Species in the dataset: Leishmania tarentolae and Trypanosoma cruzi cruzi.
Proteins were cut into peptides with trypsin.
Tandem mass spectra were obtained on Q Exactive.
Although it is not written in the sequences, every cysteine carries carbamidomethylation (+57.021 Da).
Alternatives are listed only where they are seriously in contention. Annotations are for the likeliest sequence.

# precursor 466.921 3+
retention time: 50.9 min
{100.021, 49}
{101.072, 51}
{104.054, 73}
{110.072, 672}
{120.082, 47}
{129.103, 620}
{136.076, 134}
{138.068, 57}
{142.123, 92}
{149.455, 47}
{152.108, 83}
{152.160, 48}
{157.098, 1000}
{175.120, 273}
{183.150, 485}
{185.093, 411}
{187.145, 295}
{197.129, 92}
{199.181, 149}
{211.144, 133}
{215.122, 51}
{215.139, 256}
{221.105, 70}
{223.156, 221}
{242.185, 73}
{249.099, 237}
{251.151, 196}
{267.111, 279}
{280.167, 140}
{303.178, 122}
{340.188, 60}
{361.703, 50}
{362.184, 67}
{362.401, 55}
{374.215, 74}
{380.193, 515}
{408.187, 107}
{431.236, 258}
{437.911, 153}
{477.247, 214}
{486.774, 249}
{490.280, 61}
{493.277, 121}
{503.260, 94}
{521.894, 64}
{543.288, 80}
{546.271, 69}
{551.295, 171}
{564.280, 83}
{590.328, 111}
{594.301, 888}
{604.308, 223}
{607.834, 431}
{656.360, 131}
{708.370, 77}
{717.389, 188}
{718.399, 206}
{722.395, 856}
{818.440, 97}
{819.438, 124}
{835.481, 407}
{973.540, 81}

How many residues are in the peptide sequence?
Residues: 11.

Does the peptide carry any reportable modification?
The answer is no.

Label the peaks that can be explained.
[(157.098, "a2"), (594.301, "y4"), (722.395, "y5"), (110.072, "H immonium"), (380.193, "int. LEH"), (183.150, "int. PL-28"), (607.834, "y9^2"), (185.093, "b2"), (835.481, "y6"), (267.111, "int. EH"), (175.120, "y1"), (431.236, "y3"), (486.774, "y7^2"), (249.099, "int. EH-18"), (604.308, "b10-17^2"), (223.156, "int. HI-28"), (477.247, "int. PLEH"), (251.151, "int. HI"), (551.295, "y8^2"), (437.911, "y10^3"), (280.167, "b3-18"), (136.076, "Y immonium"), (211.144, "int. PL"), (656.360, "y10^2"), (303.178, "y2"), (493.277, "int. LEHI"), (590.328, "int. PLEHI"), (564.280, "b5"), (242.185, "int. IK"), (546.271, "b5-18"), (362.184, "int. LEH-18"), (340.188, "int. PLE"), (101.072, "Q immonium"), (361.703, "y5^2")]

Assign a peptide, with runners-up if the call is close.
SPLEHIKYQQR
How sure: 0.99